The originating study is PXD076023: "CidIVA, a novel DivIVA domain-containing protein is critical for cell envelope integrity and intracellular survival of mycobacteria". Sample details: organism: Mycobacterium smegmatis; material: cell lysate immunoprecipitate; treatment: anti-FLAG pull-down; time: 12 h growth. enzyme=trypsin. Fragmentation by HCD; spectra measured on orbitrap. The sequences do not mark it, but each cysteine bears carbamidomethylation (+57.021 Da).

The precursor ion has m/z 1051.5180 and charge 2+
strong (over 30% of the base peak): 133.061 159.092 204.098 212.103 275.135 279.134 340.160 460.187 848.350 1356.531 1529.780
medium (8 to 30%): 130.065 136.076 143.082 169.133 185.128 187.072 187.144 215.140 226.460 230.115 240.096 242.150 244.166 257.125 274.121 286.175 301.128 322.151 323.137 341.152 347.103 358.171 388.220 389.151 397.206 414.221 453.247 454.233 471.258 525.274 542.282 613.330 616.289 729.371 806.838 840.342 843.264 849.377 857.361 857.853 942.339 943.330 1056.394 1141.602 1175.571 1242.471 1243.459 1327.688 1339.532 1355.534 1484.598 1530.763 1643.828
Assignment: ICDAISDSVLDALLEQDPK
Certainty: 90%
Chemical formula: C89H148N22O34S; Calculated mass: 2101.0249 Da; Mass error: -1.6 ppm; Observed mass: 2101.021 Da
Interpreted peaks: [(244.17, "y2"), (616.29, "y5"), (729.37, "y6"), (1141.60, "y10"), (1327.69, "y12"), (1529.78, "y14"), (274.12, "b2"), (389.15, "b3"), (460.19, "b4")]